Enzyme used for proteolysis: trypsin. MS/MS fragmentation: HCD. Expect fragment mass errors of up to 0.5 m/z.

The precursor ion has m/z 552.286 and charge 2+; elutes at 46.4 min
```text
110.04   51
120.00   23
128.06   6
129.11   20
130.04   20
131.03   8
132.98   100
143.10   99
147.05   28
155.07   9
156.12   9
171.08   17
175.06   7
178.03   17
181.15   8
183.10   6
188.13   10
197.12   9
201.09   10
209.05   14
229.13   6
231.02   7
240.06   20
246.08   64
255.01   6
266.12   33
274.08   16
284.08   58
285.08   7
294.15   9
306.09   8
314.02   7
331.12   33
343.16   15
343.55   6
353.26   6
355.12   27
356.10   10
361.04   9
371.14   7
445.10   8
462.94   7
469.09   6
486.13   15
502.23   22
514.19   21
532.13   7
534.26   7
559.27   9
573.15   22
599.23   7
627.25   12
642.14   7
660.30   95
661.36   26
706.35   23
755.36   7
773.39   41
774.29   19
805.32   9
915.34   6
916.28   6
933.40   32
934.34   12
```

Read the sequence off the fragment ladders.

The neutral mass calculated from the precursor m/z 552.286 and charge 2+ is 1102.557 Da.

y ladder from the C-terminus, baseline water + proton = 19.018:
y1 147.05: +128.03 = K/Q
y2 284.08: +137.03 = H
y3 355.12: +71.04 = A
y4 502.23: +147.11 = F
y5 573.15: +70.92 = A
y6 660.30: +87.15 = S
y7 773.39: +113.09 = L/I
y8 933.40: +160.01 = C(+57.02)
Gap from the last y ion to MH+: 170.16 = a gap that could be A + V, or G + L/I

Series: b; read from: N-terminus; start: a proton (1.007):
b2 171.08: +170.07 = a gap that could be A + V, or G + L/I
b3 331.12: +160.04 = C(+57.02)

The steps fix <gap 170.07>C[Carbamidomethyl]LSAFAH(K/Q), where a mass stands for residues that they leave open. Read L as L or I.

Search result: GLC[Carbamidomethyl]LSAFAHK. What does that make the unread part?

170.07 Da is GL, whose residues add up to 170.106.
Total: 1102.559 Da calculated, 1102.557 Da from the precursor.

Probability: 0.99
Marked peaks:
147.05	y1
284.08	y2
355.12	y3
502.23	y4
573.15	y5
660.30	y6
773.39	y7
933.40	y8
171.08	b2
331.12	b3
129.11	y1-H2O
130.04	y1-NH3
266.12	y2-H2O
755.36	y7-H2O
915.34	y8-H2O
143.10	a2
110.04	Imm-H
120.00	Imm-F
661.36	y6 13C
774.29	y7 13C
934.34	y8 13C